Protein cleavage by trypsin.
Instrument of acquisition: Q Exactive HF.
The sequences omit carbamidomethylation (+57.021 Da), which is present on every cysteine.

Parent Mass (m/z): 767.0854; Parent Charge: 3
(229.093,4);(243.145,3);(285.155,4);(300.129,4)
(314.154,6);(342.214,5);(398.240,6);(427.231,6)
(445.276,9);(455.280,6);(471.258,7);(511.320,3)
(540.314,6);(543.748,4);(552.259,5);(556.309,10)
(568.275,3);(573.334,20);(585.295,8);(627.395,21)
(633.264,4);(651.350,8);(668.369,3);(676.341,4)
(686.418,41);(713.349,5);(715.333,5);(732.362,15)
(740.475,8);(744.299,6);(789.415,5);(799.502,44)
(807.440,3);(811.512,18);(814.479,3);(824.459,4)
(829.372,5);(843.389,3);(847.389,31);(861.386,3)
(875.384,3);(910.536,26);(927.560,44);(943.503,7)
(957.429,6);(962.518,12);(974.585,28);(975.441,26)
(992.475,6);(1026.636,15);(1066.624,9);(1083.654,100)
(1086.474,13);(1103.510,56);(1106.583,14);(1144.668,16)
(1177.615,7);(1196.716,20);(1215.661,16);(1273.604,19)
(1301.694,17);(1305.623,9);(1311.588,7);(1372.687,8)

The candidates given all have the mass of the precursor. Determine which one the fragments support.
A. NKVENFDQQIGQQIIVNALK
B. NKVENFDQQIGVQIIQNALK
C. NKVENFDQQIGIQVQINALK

Option B. The number of matched b and y ions is 14 for A, 19 for B and 15 for C.

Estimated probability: 99%
Peak labels: {"445.276": "y4", "573.334": "y5", "686.418": "y6", "799.502": "y7", "927.560": "y8", "1026.636": "y9", "1083.654": "y10", "1196.716": "y11", "243.145": "b2", "342.214": "b3", "471.258": "b4", "585.295": "b5", "732.362": "b6", "847.389": "b7", "975.441": "b8", "1103.510": "b9", "552.259": "b9^2+", "1273.604": "b11", "1372.687": "b12", "556.309": "y5-17", "910.536": "y8-17", "1066.624": "y10-17", "568.275": "b5-17", "715.333": "b6-17", "829.372": "b7-18", "957.429": "b8-18", "1086.474": "b9-17", "543.748": "b9-17^2+", "285.155": "int(GVQ)", "398.240": "int(QIGV)", "427.231": "int(QQIG)"}